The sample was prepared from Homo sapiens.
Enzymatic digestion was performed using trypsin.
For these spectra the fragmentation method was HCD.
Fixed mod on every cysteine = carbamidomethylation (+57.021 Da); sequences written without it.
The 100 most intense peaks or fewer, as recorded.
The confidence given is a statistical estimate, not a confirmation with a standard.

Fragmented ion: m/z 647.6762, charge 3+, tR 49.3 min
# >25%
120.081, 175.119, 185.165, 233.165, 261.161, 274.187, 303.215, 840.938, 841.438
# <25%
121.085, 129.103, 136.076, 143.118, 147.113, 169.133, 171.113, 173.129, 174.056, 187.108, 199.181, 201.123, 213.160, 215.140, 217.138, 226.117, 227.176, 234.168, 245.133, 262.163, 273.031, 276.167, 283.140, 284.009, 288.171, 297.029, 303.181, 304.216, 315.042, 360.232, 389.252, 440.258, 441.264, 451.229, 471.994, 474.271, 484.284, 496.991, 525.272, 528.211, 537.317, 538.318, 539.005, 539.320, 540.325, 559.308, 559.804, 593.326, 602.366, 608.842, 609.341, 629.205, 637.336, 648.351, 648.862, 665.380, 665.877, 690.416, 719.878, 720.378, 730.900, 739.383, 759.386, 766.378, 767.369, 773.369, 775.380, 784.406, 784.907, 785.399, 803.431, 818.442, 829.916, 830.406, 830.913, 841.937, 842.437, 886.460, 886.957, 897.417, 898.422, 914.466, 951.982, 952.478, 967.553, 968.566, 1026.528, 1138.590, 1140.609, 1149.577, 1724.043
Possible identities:
#1 FLLENSVLKMEYAEVR 99%
Precursor error: -0.5 ppm | Matched intensity: 56% | Backbone bonds with an ion: 10 of 15 | Organism: Homo sapiens
Peak identities: 233.165 a2 | 120.081 imm F | 841.438 y14++ isotope | 261.161 b2 | 185.165 internal VL-CO | 840.938 y14++ | 274.187 y2 | 175.119 y1 | 213.160 internal VL | 841.937 y14++ 2nd isotope | 637.336 y5 | 897.417 y7 | 234.168 a2 isotope | 766.378 y6 | 199.181 internal LL-CO | 784.907 y13++ isotope | 898.422 y7 isotope | 136.076 imm Y | 784.406 y13++ | 720.378 y12++ isotope | 262.163 b2 isotope | 1138.590 y9 | 474.271 y4 | 719.878 y12++ | 775.380 y13-H2O++ | 121.085 imm F isotope | 842.437 y14++ 3rd isotope | 803.431 b7 | 227.176 internal LL | 187.108 internal SV